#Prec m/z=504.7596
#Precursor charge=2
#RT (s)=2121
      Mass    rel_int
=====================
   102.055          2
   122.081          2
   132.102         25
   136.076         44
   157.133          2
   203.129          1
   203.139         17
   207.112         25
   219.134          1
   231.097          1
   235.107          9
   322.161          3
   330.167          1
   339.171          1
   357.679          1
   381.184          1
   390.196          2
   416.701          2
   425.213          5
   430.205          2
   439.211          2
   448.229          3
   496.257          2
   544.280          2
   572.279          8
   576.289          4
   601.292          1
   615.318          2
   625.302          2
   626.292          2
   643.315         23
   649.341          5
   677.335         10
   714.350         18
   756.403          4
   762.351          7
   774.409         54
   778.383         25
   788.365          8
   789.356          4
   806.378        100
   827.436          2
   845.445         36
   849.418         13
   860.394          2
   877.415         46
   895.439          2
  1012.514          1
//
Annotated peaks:
m/z 806.378: b7
m/z 774.409: y7
m/z 877.415: b8
m/z 136.076: imm. Y
m/z 845.445: y8
m/z 132.102: y1
m/z 778.383: a7
m/z 207.112: a2
m/z 203.139: y2
m/z 849.418: a8
m/z 677.335: b6
m/z 235.107: b2
m/z 788.365: b7-H2O
m/z 649.341: a6
m/z 576.289: b5
m/z 789.356: b7-NH3
m/z 756.403: y7-H2O
m/z 448.229: b4
m/z 102.055: imm. E
m/z 430.205: b8-H2O(2+)
m/z 439.211: b8(2+)
m/z 860.394: b8-NH3
m/z 827.436: y8-H2O
m/z 339.171: b6(2+)
m/z 231.097: int(TE)
m/z 330.167: b6-H2O(2+)
First choice: YAGRQTEAL (almost certain, 99%)
Elemental formula: C43H69N13O15; Calculated mass: 1007.5036 Da; Precursor error: +1.0 ppm; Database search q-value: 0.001; Source protein: 26S proteasome non-ATPase regulatory subunit 11 (PSMD11, O00231); Position in protein: 279-287; Organism: Homo sapiens; Neutral mass: 1007.505 Da; Stretches of unproven order: G3-R4

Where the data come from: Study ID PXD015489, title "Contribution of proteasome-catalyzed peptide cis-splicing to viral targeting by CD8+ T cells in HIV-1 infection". Species of origin: Homo sapiens. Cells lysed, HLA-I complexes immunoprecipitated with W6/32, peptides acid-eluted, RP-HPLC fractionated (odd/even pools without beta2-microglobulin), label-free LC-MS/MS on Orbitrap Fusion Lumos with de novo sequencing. Sample details: strain: CD4.221 HLA-C*03:03 transfectant; material: B cell line cells; treatment: HIV-1 NL4-3 infection; extract: HLA class I-bound peptides (W6/32 immunoprecipitation). No protease was added before measurement. Measured on Orbitrap Fusion Lumos.